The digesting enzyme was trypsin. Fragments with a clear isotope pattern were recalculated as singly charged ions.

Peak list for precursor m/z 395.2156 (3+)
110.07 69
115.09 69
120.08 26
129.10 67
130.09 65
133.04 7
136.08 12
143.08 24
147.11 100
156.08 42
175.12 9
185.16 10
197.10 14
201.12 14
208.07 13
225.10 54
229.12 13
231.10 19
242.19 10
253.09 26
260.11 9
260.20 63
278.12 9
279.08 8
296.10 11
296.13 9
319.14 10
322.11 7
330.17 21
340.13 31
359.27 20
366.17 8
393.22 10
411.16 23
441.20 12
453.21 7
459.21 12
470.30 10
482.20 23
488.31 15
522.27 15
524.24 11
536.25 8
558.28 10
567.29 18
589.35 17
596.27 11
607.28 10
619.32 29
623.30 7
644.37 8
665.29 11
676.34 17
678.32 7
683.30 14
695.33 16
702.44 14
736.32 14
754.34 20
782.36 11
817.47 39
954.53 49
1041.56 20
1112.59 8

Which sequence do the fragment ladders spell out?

The precursor at m/z 395.2156, charge 3+, has a neutral mass of 1182.625 Da.

We read the y series from the C-terminus, starting from water plus a proton (19.018):
y1 147.11: +128.09 = K
y2 260.20: +113.09 = L/I
y3 359.27: +99.07 = V
y4 488.31: +129.04 = E
y5 589.35: +101.04 = T
y6 702.44: +113.09 = L/I
y7 817.47: +115.03 = D
y8 954.53: +137.06 = H
y9 1041.56: +87.03 = S
y10 1112.59: +71.03 = A
From the final y ion to the full peptide (MH+): 71.04 = A

b-ion ladder, read starting at the N-terminus, from a single proton (1.007):
b2 143.08: +142.07 = maybe A + A
b 482.20: +339.12 = unidentified residues

The match is AASHDLTEVLK (calculated mass 1182.624 Da). Telling L from I takes more than these masses.

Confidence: almost certain
Peak labels:
110.07 immonium H
115.09 a2
129.10 y1-H2O
130.09 y1-NH3
143.08 b2
147.11 y1
197.10 internal-SH-CO
201.12 internal-DL-CO
225.10 internal-SH
229.12 internal-DL
231.10 internal-TE
242.19 y2-H2O
253.09 internal-HD
260.20 y2
278.12 internal-ASH-H2O
296.13 internal-ASH
322.11 internal-SHD-H2O
330.17 internal-DLT
340.13 internal-SHD
359.27 y3
411.16 internal-ASHD
453.21 internal-SHDL
459.21 internal-DLTE
470.30 y4-H2O
482.20 b5
488.31 y4
589.35 y5
678.32 b7-H2O
702.44 y6
817.47 y7
954.53 y8
1041.56 y9
1112.59 y10